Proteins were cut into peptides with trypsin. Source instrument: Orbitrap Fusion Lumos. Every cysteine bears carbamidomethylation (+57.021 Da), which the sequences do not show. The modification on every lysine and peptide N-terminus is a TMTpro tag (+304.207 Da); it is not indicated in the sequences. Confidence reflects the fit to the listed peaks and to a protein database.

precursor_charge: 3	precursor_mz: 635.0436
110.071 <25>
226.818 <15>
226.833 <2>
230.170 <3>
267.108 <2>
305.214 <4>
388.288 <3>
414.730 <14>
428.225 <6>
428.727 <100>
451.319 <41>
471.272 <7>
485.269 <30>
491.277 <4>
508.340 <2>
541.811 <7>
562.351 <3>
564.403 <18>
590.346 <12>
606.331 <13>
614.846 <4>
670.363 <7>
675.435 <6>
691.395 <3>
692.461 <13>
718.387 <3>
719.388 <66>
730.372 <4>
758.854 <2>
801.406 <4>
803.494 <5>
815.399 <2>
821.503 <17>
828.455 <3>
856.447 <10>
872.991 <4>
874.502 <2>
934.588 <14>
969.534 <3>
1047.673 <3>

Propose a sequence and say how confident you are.
EGVEHLLEQIK [0.99]

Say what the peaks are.
110.071 immonium H | 267.108 internal EH | 305.214 cleaved tag | 428.727 b5++ | 451.319 y1 | 485.269 b6++ | 491.277 b2 | 541.811 b7++ | 562.351 a3 | 564.403 y2 | 590.346 b3 | 606.331 b8++ | 670.363 b9++ | 675.435 y3-NH3 | 691.395 a4 | 692.461 y3 | 718.387 b10-NH3++ | 719.388 b4 | 803.494 y4-H2O | 821.503 y4 | 828.455 a5 | 856.447 b5 | 934.588 y5 | 969.534 b6 | 1047.673 y6